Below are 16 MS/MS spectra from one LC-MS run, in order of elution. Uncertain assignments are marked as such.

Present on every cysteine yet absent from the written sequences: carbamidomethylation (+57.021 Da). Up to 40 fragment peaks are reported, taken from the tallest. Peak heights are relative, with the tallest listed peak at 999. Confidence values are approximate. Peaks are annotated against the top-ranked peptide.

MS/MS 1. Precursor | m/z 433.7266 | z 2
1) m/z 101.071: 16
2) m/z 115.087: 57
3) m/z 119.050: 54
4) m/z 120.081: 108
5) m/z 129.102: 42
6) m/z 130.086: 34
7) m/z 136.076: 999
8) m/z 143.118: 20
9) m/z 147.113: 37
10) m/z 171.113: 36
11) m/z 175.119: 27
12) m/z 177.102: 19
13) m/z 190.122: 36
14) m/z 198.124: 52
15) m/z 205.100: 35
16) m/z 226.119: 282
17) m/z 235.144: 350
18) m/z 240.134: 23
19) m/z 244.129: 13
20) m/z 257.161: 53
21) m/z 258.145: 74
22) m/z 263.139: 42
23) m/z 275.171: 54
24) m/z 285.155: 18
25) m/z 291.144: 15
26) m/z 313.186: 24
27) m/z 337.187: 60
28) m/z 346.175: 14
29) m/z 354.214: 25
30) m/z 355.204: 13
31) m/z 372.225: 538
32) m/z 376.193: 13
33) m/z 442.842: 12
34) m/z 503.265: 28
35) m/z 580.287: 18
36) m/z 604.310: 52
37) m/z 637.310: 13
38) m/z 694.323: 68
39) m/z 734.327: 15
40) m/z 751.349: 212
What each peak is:
147.113  y1
275.171  y2
372.225  y3
503.265  y4
604.310  y5
263.139  b2
129.102  y1-H2O
130.086  y1-NH3
257.161  y2-H2O
258.145  y2-NH3
354.214  y3-H2O
346.175  b3-H2O
235.144  a2
198.124  int PQ-CO
226.119  int PQ
101.071  immonium Q
136.076  immonium Y
Candidate: YVTMPQK
ID confidence: very high, 99%
Alternatives: none close

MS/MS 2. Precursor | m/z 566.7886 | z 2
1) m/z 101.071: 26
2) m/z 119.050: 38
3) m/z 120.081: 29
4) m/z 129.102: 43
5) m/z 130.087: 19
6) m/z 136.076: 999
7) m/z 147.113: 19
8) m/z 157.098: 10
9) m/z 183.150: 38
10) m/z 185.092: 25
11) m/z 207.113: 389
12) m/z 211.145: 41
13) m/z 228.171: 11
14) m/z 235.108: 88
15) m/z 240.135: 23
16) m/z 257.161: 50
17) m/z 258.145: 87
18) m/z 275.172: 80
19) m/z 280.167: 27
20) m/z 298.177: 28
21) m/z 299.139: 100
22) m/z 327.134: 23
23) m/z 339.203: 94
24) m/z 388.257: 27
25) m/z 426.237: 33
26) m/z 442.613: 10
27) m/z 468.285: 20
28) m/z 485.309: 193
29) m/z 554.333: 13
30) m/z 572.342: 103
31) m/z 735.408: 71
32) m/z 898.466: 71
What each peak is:
147.113  y1
275.172  y2
388.257  y3
485.309  y4
572.342  y5
735.408  y6
898.466  y7
235.108  b2
129.102  y1-H2O
130.087  y1-NH3
257.161  y2-H2O
258.145  y2-NH3
468.285  y4-NH3
554.333  y5-H2O
207.113  a2
157.098  int SP-CO
183.150  int PL-CO
185.092  int SP
211.145  int PL
280.167  int SPL-H2O
298.177  int SPL
299.139  int YY-CO
327.134  int YY
339.203  int PLQ
426.237  int SPLQ
101.071  immonium Q
136.076  immonium Y
Candidate: AYYYSPLQK
ID confidence: very high, 99%
Alternatives: none close

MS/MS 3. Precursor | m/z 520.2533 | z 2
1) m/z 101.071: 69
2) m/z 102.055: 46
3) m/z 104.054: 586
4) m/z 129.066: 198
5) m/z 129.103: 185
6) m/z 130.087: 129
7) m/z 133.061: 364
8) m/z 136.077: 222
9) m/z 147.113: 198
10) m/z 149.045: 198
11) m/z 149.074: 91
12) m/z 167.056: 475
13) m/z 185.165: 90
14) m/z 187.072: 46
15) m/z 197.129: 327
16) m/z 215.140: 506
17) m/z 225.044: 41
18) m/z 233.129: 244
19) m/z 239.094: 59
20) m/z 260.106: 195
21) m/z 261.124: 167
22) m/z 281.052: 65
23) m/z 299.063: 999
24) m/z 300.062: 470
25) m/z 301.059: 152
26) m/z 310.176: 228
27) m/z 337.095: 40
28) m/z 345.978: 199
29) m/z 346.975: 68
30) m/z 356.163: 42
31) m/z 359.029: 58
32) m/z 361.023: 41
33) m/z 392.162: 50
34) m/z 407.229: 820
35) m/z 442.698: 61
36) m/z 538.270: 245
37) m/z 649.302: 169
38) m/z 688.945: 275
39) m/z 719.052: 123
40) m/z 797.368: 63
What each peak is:
147.113  y1
310.176  y2
407.229  y3
538.270  y4
797.368  y6
129.103  y1-H2O
130.087  y1-NH3
261.124  y4-NH3(2+)
649.302  y5-NH3
356.163  b3-H2O
102.055  a1
215.140  a2
392.162  int MPY
101.071  immonium Q
104.054  immonium M
136.077  immonium Y
Candidate: EIMQMPYK
ID confidence: very high, 99%
Alternatives: none close

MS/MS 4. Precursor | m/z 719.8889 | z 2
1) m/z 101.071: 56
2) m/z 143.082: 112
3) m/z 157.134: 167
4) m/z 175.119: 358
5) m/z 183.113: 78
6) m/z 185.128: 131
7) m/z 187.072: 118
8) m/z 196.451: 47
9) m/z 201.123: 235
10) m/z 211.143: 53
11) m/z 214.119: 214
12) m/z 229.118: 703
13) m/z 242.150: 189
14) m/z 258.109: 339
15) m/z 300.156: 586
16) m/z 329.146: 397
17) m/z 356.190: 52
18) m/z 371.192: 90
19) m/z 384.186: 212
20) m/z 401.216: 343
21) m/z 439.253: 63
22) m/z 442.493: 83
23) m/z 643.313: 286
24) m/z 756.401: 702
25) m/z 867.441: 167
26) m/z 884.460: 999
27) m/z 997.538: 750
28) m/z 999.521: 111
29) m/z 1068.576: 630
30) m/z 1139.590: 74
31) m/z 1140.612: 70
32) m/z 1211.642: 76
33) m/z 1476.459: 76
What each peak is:
175.119  y1
401.216  y3
643.313  y5
756.401  y6
884.460  y7
997.538  y8
1068.576  y9
229.118  b2
300.156  b3
371.192  b4
384.186  y3-NH3
867.441  y7-NH3
201.123  a2
143.082  int AA
157.134  int AL-CO
185.128  int AL
187.072  int DA
214.119  int AAA
242.150  int LQ
258.109  int DAA
329.146  int DAAA
356.190  int QLN
101.071  immonium Q
Candidate: LDAAALQLNQPER
ID confidence: very high, 99%
Alternatives: none close

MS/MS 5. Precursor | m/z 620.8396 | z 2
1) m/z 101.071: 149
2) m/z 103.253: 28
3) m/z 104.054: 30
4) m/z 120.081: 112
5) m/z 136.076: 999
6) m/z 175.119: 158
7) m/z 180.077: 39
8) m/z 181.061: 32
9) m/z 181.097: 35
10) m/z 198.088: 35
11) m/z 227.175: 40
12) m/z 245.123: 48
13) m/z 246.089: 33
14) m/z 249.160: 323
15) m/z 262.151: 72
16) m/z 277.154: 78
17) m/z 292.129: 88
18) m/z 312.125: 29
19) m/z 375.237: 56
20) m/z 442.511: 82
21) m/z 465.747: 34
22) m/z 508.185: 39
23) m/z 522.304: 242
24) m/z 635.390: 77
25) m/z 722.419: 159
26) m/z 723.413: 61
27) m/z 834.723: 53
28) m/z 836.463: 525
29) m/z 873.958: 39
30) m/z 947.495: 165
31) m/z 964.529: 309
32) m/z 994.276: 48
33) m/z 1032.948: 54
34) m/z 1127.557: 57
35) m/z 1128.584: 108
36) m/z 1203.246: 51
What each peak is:
175.119  y1
262.151  y2
375.237  y3
522.304  y4
635.390  y5
722.419  y6
836.463  y7
964.529  y8
277.154  b2
245.123  y2-NH3
947.495  y8-NH3
249.160  a2
292.129  int YQ
101.071  immonium Q
120.081  immonium F
136.076  immonium Y
Candidate: IYQNSIFLSR
ID confidence: very high, 99%
Alternatives: none close

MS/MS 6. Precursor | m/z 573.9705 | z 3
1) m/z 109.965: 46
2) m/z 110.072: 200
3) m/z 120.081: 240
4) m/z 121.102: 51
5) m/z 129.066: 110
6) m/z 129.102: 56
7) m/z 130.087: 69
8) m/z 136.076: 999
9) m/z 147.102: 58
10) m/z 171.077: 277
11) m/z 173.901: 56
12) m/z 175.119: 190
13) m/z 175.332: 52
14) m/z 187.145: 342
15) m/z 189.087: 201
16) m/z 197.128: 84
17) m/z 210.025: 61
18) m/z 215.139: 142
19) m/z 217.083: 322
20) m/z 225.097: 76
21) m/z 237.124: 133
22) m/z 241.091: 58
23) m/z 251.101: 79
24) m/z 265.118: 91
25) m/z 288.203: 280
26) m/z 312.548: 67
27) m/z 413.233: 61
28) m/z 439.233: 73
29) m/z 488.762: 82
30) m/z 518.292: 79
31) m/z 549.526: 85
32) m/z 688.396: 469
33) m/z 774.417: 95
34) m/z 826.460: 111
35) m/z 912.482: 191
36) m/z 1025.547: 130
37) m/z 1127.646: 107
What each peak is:
175.119  y1
288.203  y2
518.292  y4
688.396  y6
413.233  y7(2+)
912.482  y8
217.083  b2
189.087  a2
187.145  int TL-CO
197.128  int TL-H2O
215.139  int TL
225.097  int SH
237.124  int YT-CO
265.118  int YT
439.233  int TLSH
110.072  immonium H
136.076  immonium Y
Candidate: TDYTLTLSHGITEIR
ID confidence: very high, 99%
Alternatives: none close

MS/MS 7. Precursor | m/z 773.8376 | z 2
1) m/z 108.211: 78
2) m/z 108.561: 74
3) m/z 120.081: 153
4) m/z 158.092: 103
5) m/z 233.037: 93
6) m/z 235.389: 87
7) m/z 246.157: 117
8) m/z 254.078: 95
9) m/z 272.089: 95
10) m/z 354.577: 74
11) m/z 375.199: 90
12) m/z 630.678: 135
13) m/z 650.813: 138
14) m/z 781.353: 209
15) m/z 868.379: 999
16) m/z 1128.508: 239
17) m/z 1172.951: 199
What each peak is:
246.157  y2
375.199  y3
781.353  y7
868.379  y8
158.092  y1-NH3
272.089  b3-H2O
120.081  immonium F
Candidate: DSSEFISFSGDEAR
ID confidence: high, 90%
Alternatives: none close

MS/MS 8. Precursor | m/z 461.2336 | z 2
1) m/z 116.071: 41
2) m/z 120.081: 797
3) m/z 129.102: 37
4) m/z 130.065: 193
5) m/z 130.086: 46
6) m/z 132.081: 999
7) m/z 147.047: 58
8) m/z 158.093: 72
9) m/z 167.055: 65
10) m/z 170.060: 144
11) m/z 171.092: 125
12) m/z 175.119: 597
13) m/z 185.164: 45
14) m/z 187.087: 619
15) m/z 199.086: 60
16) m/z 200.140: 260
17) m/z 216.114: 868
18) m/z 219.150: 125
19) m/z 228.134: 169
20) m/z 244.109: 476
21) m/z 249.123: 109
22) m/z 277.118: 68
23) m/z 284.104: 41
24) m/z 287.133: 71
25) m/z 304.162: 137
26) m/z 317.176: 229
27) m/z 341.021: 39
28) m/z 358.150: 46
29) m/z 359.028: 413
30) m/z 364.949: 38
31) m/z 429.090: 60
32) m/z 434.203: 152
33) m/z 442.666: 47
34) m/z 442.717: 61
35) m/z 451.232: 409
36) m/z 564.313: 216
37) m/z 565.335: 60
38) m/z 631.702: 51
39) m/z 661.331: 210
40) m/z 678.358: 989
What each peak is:
175.119  y1
304.162  y2
451.232  y3
564.313  y4
678.358  y5
244.109  b2
358.150  b3
158.093  y1-NH3
287.133  y2-NH3
434.203  y3-NH3
661.331  y5-NH3
216.114  a2
200.140  int NI-CO
228.134  int NI
249.123  int FE-CO
277.118  int FE
120.081  immonium F
Candidate: GWNIFER
ID confidence: very high, 99%
Alternatives: none close

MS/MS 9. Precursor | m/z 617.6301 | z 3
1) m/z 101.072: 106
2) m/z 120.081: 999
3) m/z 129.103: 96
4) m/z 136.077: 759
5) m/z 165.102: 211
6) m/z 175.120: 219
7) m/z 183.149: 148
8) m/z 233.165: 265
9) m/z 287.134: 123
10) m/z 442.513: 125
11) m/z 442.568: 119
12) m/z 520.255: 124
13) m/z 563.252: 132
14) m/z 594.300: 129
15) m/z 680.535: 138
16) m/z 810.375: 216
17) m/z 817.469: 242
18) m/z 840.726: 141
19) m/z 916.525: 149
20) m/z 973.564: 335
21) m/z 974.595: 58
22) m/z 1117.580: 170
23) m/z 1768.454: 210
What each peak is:
175.120  y1
594.300  y5
810.375  y7
287.134  b3
101.072  immonium Q
120.081  immonium F
136.077  immonium Y
Candidate: TNAFAYYPLTDFSGQR
ID confidence: high, 90%
Alternatives: none close

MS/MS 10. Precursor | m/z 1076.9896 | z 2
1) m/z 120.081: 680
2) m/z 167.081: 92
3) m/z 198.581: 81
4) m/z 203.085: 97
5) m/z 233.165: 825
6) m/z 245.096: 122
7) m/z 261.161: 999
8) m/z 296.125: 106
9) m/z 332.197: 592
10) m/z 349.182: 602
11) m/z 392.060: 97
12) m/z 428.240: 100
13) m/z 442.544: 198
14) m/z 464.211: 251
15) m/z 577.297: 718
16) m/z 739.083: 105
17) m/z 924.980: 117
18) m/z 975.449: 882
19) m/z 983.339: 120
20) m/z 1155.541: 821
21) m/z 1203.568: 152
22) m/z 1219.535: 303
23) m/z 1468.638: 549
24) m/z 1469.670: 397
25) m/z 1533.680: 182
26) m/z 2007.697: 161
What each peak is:
349.182  y3
464.211  y4
577.297  y5
975.449  y8
1219.535  y10
261.161  b2
332.197  b3
1155.541  y10-CH4SO
233.165  a2
203.085  int AM
245.096  int PM(+15.99)
120.081  immonium F
Candidate: FLAMGTPSEPM(+15.99)PWDLDSSR
ID confidence: moderate, 75%
Alternatives: FLAM(+15.99)GTPSEPMPWDLDSSR - very low, 15%

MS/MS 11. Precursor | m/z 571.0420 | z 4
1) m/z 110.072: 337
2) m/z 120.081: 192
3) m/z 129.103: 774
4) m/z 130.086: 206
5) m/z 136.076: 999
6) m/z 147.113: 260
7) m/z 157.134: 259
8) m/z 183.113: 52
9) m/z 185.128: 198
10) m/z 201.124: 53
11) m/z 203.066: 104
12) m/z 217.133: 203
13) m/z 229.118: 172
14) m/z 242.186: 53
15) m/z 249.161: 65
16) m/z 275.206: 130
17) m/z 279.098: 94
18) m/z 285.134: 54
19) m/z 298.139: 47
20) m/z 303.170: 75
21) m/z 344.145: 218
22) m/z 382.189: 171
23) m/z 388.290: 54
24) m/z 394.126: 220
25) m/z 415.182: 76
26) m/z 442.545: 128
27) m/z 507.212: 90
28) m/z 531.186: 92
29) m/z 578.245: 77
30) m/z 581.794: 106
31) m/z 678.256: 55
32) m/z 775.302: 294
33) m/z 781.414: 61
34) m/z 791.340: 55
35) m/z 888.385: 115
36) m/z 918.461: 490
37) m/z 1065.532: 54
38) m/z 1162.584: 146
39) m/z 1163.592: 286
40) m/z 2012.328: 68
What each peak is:
147.113  y1
275.206  y2
388.290  y3
781.414  y6
918.461  y7
1065.532  y8
1162.584  y9
581.794  y9(2+)
185.128  b2
129.103  y1-H2O
130.086  y1-NH3
157.134  a2
183.113  int SI-H2O
201.124  int SI
203.066  int DS
229.118  int ID
242.186  int IK
279.098  int DY
285.134  int FH
344.145  int IDD
382.189  int PFH
394.126  int DDY
415.182  int AIDD
775.302  int PFHYDD
110.072  immonium H
120.081  immonium F
136.076  immonium Y
Candidate: LAIDDYIDSIPFHYDDIKK
ID confidence: high, 90%
Alternatives: none close

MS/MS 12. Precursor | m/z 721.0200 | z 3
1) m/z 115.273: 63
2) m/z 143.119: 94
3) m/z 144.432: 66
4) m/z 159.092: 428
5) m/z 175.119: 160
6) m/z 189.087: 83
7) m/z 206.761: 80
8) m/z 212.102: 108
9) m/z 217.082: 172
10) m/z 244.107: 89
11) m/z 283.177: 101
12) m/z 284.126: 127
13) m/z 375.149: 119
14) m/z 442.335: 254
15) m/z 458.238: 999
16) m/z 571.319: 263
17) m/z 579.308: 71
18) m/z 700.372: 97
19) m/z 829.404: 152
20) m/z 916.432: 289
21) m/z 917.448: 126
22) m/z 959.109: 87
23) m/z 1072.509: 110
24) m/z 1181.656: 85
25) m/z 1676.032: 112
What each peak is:
175.119  y1
458.238  y4
571.319  y5
700.372  y6
829.404  y7
916.432  y8
1072.509  y10
375.149  b3
917.448  b8-H2O
189.087  int SE-CO
212.102  int NP
217.082  int SE
244.107  int GW
284.126  int PGE
159.092  immonium W
Candidate: MGWYLGINPGGVSEEIPGER
ID confidence: high, 90%
Alternatives: none close

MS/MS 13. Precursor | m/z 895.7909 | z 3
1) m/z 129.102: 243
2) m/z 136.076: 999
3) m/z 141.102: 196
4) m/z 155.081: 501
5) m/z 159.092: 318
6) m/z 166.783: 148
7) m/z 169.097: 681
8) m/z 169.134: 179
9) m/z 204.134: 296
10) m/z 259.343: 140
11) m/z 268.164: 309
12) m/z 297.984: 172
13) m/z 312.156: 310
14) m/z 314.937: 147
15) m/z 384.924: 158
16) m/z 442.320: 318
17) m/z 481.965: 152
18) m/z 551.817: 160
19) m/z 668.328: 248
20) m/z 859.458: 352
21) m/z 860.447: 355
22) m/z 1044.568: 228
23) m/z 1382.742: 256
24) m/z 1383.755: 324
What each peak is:
204.134  y2
859.458  y7
1044.568  y9
1382.742  y13
169.097  b2
268.164  b3
668.328  b7
129.102  y1-H2O
141.102  a2
155.081  int PG
312.156  int PVD
136.076  immonium Y
159.092  immonium W
1383.755  y13 13C
Candidate: APVDGIDAWSAGYPGLAGKPMWQLGK
ID confidence: high, 90%
Alternatives: none close

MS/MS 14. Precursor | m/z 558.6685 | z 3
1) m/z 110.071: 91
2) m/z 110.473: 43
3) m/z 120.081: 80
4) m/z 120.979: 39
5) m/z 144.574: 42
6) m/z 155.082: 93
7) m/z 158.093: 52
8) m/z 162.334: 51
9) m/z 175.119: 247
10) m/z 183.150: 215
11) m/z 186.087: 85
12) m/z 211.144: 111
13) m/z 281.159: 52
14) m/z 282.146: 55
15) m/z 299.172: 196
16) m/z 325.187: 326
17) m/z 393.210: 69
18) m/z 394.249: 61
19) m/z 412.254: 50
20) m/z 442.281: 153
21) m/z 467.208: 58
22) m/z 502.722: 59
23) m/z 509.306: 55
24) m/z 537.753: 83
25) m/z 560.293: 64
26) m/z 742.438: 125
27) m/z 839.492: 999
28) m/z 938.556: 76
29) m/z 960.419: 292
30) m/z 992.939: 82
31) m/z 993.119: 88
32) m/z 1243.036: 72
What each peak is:
175.119  y1
742.438  y6
839.492  y7
938.556  y8
186.087  b2
299.172  b3
412.254  b4
509.306  b5
281.159  b3-H2O
282.146  b3-NH3
394.249  b4-H2O
158.093  a2
155.082  int PG
183.150  int IP-CO
211.144  int IP
325.187  int PIN
110.071  immonium H
120.081  immonium F
Candidate: QGLIPINVPGLFLHR
ID confidence: very high, 99%
Alternatives: none close

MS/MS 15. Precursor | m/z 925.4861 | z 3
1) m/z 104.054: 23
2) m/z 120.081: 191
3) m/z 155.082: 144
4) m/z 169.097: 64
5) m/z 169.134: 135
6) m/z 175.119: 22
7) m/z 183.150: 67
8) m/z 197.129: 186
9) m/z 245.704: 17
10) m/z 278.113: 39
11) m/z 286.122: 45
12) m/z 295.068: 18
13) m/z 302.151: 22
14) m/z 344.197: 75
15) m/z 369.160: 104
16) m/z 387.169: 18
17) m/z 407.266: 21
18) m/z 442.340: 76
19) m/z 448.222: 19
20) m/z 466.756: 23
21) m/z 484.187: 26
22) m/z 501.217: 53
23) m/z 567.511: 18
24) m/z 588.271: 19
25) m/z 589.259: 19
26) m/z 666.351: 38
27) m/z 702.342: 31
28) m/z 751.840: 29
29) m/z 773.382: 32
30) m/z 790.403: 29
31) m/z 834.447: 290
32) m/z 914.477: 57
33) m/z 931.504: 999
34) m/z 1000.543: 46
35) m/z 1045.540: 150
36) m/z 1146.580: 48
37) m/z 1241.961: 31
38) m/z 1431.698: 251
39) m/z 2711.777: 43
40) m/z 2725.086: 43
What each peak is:
175.119  y1
666.351  y6
834.447  y8
931.504  y9
1045.540  y10
1146.580  y11
1431.698  y14
790.403  b8
1000.543  b10
914.477  y9-NH3
588.271  b6-H2O
589.259  b6-NH3
702.342  b7-NH3
773.382  b8-NH3
155.082  int PG
169.097  int AP
169.134  int PV-CO
197.129  int PV
278.113  int NY
286.122  int PGM
302.151  int FPG
344.197  int PVF
387.169  int PGMT
407.266  int PIPV
104.054  immonium M
120.081  immonium F
Candidate: TGLNYGIAPIPVFPGMTNPPASFSGLR
ID confidence: high, 90%
Alternatives: none close

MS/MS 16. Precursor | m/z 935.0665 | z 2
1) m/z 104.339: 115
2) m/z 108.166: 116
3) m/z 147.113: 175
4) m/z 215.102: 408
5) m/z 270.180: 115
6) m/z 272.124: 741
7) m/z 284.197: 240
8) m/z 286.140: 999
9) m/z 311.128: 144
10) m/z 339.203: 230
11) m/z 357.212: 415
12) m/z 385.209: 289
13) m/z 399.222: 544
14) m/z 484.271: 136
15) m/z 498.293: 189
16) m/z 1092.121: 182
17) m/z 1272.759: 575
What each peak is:
147.113  y1
1272.759  y12
215.102  b2
272.124  b3
385.209  b4
498.293  b5
357.212  a4
270.180  int LVG
284.197  int GLL
286.140  int DGL
399.222  int DGLL
Candidate: VDGLLVGIVANFQGLLLK
ID confidence: high, 90%
Alternatives: none close

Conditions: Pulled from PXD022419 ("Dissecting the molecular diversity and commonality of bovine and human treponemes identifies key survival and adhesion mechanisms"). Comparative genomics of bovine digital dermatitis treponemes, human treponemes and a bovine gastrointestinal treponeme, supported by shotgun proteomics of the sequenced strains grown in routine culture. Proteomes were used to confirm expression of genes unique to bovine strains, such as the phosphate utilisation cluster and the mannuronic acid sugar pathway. Experimental condition: material: cell pellet. Peptides were produced with trypsin as the protease. The spectra were recorded on Q Exactive.